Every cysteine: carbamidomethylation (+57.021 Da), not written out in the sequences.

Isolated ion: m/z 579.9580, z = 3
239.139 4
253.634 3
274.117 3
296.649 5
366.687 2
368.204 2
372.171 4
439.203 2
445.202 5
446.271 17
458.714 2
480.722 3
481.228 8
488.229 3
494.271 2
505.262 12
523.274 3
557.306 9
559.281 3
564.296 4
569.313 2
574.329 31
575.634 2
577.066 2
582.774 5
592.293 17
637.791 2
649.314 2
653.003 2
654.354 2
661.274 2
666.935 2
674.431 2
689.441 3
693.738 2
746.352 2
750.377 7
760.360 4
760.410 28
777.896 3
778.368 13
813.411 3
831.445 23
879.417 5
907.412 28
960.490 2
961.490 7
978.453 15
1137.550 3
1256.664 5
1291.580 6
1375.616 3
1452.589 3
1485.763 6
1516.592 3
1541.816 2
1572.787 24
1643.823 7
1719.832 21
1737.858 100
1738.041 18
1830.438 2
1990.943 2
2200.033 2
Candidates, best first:
#1 RNPHSWEAWQTLGR: 99%
Modified residues: none; Precursor mass error: +1.5 ppm; Matched intensity: 66%; Cleavages seen: 8 of 13; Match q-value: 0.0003; From protein: Tetratricopeptide repeat protein 33 (Ttc33, Q9D6K7); Residues: 122-135; Organism: Mus musculus; Neutral mass: 1736.852 Da
Peaks accounted for: precursor+ (1737.858), y5+ (574.329), b7+ (907.412), y6+ (760.410), y7+ (831.445), y4+ (446.271), b5+ (592.293), b8+ (978.453), b6+ (778.368), b4+ (505.262), y5-NH3+ (557.306), a6+ (750.377), b5++ (296.649), a7+ (879.417), b9++ (582.774), b7-H2O++ (445.202), b6-H2O+ (760.360), a5+ (564.296), b11-H2O+ (1375.616), b8-H2O++ (480.722), b4-NH3+ (488.229), internal SW (274.117), y8+ (960.490), b3+ (368.204), b10-H2O++ (637.791)

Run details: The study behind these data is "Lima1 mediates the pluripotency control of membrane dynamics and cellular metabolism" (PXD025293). The material is from Mus musculus. Recorded for this sample: treatment: proximity-dependent biotinylation of Lima1 interactors; extract: anti-biotin antibody enrichment of biotinylated peptides. Protease: trypsin. Instrument: timsTOF Pro. Peaks come from MaxQuant's processed lists, in which most multiply charged fragments are given as 1+.